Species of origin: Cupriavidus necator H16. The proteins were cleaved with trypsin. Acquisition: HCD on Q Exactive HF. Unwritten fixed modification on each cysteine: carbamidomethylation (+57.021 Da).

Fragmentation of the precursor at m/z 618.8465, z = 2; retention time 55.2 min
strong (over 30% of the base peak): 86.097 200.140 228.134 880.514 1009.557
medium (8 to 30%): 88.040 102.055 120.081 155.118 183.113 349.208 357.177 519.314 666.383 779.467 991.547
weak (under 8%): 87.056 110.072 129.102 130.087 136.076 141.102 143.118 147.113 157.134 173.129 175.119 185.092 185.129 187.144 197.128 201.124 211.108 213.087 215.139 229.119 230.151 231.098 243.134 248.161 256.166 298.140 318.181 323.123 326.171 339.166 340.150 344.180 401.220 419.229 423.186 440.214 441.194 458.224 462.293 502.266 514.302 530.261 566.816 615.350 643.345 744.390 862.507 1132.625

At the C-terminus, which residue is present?
Lysine, i.e. K.

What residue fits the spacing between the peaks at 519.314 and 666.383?
The spacing of 147.069 matches phenylalanine (F), whose residue mass is 147.068.

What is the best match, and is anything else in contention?
NLETLFGLTTK [99%]

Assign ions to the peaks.
147.11 y(1) | 248.16 y(2) | 349.21 y(3) | 462.29 y(4) | 519.31 y(5) | 666.38 y(6) | 779.47 y(7) | 880.51 y(8) | 1009.56 y(9) | 228.13 b(2) | 357.18 b(3) | 458.22 b(4) | 129.10 y(1)-H2O | 130.09 y(1)-NH3 | 230.15 y(2)-H2O | 862.51 y(8)-H2O | 991.55 y(9)-H2O | 211.11 b(2)-NH3 | 339.17 b(3)-H2O | 340.15 b(3)-NH3 | 440.21 b(4)-H2O | 441.19 b(4)-NH3 | 87.06 a(1) | 200.14 a(2) | 187.14 int(TL-CO) | 197.13 int(TL-H2O) | 213.09 int(ET-H2O) | 215.14 int(TL) | 231.10 int(ET) | 243.13 int(LE) | 318.18 int(LFG) | 326.17 int(LET-H2O) | 344.18 int(LET) | 419.23 int(TLFG) | 86.10 Imm-L/I | 102.06 Imm-E | 120.08 Imm-F

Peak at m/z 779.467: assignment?
The ion y(7) accounts for m/z 779.467: the last 7 residues (LFGLTTK), charge 1+.

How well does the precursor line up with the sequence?
Theoretical m/z 618.8454; mass error +1.9 ppm.

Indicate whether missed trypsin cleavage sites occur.
None present.

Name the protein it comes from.
Phasin (phaP1, Q0KBV4), residues 15 to 25.